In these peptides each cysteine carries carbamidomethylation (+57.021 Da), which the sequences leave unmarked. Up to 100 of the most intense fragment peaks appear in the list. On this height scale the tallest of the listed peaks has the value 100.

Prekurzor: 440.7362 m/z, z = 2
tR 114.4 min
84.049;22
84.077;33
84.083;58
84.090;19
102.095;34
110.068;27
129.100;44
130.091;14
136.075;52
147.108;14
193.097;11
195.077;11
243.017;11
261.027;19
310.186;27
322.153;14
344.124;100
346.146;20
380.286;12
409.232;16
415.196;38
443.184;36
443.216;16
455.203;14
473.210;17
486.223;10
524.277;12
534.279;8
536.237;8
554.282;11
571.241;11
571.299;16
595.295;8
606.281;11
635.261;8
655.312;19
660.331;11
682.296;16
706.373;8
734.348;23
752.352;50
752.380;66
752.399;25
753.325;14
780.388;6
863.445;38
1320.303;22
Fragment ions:
147.11 → y(1)
310.19 → y(2)
409.23 → y(3)
524.28 → y(4)
655.31 → y(5)
752.35 → y(6)
571.30 → b(5)
734.35 → b(6)
129.10 → y(1)-H2O
130.09 → y(1)-NH3
455.20 → b(4)-NH3
554.28 → b(5)-NH3
344.12 → int(PMD)
346.15 → int(MDV)
84.08 → immonium K-NH3
136.08 → immonium Y
What it could be: {"KPMDVYK": "99%"}
Molecular formula: C40H65N9O11S
Calculated mass: 879.4524 Da
Precursor error: +6.2 ppm
Bonds covered: 6 of 6
Measured neutral mass: 879.458 Da
Residues the ladder does not order: none

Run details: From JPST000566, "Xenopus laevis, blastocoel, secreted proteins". Sample: Xenopus laevis. Enzyme used for proteolysis: trypsin.